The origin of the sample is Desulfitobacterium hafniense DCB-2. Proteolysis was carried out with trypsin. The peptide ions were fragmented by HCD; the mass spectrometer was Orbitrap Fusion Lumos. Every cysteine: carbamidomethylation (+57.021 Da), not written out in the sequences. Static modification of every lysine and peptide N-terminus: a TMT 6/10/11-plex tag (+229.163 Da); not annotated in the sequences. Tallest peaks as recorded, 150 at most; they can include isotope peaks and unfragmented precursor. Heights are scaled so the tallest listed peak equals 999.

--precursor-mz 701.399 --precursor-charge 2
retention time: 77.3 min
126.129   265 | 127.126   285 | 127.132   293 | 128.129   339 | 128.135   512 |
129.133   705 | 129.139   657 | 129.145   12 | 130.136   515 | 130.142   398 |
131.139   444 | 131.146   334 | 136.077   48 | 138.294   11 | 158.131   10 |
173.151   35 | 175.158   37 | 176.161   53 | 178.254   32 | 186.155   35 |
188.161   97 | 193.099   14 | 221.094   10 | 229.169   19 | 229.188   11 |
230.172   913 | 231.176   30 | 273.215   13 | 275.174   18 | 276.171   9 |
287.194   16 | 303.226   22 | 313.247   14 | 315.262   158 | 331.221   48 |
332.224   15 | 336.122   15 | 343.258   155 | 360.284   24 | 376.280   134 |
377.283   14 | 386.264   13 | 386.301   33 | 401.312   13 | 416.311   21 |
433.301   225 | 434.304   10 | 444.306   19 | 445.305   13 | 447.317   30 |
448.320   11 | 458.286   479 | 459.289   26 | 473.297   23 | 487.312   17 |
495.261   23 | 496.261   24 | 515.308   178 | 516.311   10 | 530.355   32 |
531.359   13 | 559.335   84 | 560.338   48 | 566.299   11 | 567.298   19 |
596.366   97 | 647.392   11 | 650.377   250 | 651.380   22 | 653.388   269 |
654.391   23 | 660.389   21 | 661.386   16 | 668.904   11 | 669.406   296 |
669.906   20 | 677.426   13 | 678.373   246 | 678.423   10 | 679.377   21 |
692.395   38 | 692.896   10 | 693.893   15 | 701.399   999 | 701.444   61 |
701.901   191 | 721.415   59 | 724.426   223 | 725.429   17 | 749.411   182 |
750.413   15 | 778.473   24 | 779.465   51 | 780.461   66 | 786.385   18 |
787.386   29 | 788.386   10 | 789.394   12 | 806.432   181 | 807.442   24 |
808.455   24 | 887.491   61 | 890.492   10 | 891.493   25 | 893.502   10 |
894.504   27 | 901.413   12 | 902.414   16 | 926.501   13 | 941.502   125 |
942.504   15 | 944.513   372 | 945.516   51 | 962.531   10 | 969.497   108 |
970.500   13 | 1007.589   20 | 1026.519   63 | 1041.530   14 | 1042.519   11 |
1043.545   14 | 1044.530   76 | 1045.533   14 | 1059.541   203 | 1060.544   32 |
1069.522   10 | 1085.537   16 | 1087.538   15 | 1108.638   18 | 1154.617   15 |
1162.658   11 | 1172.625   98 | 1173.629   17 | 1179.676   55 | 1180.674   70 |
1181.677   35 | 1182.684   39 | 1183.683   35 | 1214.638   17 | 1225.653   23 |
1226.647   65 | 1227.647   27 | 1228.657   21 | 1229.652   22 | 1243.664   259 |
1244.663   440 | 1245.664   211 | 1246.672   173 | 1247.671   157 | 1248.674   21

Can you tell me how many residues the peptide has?
Length: 9 residues.

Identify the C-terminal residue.
K, lysine.

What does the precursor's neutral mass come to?
Taking the proton mass 1.00728 off the m/z and then multiplying by 2 gives 1400.783 Da.

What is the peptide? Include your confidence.
LDGYAGYGK [firm]

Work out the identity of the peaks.
126.129  reporter ion
127.126  reporter ion
127.132  reporter ion
128.129  reporter ion
128.135  reporter ion
129.133  reporter ion
129.139  reporter ion
129.145  reporter ion
130.136  reporter ion
130.142  reporter ion
131.139  reporter ion
131.146  reporter ion
136.077  imm Y
193.099  int GY-CO
221.094  int GY
230.172  intact tag
231.176  intact tag 13C
315.262  a_1
336.122  int DGY
343.258  b_1
376.280  y_1
377.283  y_1 13C
433.301  y_2
434.304  y_2 13C
458.286  b_2
459.289  b_2 13C
487.312  a_3
515.308  b_3
516.311  b_3 13C
596.366  y_3
650.377  a_4
651.380  a_4 13C
653.388  y_4
654.391  y_4 13C
678.373  b_4
679.377  b_4 13C
692.395  prec-H2O^2+
692.896  prec-H2O^2+ 13C
701.399  prec^2+
701.901  prec^2+ 13C
721.415  a_5
724.426  y_5
725.429  y_5 13C
749.411  b_5
750.413  b_5 13C
806.432  b_6
807.442  b_6 13C
887.491  y_6
941.502  a_7
942.504  a_7 13C
944.513  y_7
945.516  y_7 13C
969.497  b_7
970.500  b_7 13C
1026.519  b_8
1041.530  y_8-H2O
1042.519  y_8-NH3
1059.541  y_8
1060.544  y_8 13C

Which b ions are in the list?
b1, b2, b3, b4, b5, b6, b7 and b8.

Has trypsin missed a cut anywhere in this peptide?
No site was missed.